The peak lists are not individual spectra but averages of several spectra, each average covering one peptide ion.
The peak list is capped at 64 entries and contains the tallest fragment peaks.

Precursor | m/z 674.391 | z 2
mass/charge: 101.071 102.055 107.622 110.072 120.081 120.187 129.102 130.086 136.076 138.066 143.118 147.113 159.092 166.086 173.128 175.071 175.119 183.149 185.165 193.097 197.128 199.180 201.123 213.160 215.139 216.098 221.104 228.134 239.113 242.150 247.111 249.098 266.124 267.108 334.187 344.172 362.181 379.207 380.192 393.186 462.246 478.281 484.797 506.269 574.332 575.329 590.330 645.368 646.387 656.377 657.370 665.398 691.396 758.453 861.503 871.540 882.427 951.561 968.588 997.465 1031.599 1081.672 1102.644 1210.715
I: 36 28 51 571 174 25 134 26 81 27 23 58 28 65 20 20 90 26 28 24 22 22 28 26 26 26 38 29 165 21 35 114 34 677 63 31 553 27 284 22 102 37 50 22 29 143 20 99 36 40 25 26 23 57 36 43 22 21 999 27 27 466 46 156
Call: HELPLIANTIAR
Probability: 0.99
Alternatives: none found
Elemental formula: C60H102N18O17; Backbone bonds with an ion: 8 of 11; Source protein: Ketol-acid reductoisomerase (NADP(+)) (ilvC, P05793); Residues: 392-403; Taxon: Escherichia coli
Peak assignments:
175.119	y1
574.332	y5
645.368	y6
758.453	y7
871.540	y8
968.588	y9
484.797	y9^2
1081.672	y10
1210.715	y11
267.108	b2
380.192	b3
590.330	b5
951.561	y9-NH3
249.098	b2-H2O
362.181	b3-H2O
239.113	a2
197.128	internal-TI-H2O
215.139	internal-TI
216.098	internal-NT
102.055	Imm-E
110.072	Imm-H

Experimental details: The sample is from Escherichia coli. The fragments were produced by HCD.